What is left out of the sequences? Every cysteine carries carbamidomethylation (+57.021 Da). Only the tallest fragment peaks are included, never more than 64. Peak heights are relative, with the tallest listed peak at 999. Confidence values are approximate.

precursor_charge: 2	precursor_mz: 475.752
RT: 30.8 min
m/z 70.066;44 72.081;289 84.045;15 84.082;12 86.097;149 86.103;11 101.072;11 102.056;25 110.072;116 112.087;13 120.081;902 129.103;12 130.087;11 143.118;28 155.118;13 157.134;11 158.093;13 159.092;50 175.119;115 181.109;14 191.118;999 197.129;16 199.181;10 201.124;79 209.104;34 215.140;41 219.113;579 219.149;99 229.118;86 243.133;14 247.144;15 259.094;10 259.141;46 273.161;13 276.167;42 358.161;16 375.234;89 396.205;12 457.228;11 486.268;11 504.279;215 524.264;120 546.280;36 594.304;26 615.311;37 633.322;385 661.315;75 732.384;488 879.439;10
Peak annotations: [(191.12, "a2"), (120.08, "immonium F"), (219.11, "b2"), (732.38, "y6"), (633.32, "y5"), (72.08, "immonium V"), (504.28, "y4"), (175.12, "y1"), (219.15, "internal FV-CO"), (375.23, "y3"), (229.12, "internal VE"), (201.12, "internal VT"), (259.14, "y2-NH3"), (276.17, "y2"), (615.31, "y5-H2O"), (102.06, "immonium E"), (358.16, "internal VEE"), (84.05, "immonium E-H2O"), (247.14, "internal FV"), (112.09, "immonium R-NH3"), (158.09, "y1-NH3"), (457.23, "internal VEEV"), (486.27, "y4-H2O"), (259.09, "internal EE")]
Putative peptide: AFVEEVTR
Certainty: confident, 99%
Alternative assignments: none found
Modifications: none
Formula: C42H67N11O14
Share of listed intensity explained: 84%
Precursor neutral mass: 949.489 Da

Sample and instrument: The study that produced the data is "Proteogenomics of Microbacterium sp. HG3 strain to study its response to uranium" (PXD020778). The material is from Microbacterium sp. Proteins were separated by SDS-PAGE, gel bands were excised and digested with trypsin, and peptides were analysed by nanoLC-MS/MS with a 180-min gradient on a Q Exactive HF. The peptides come from proteins digested with trypsin. Acquisition was done on Q Exactive HF.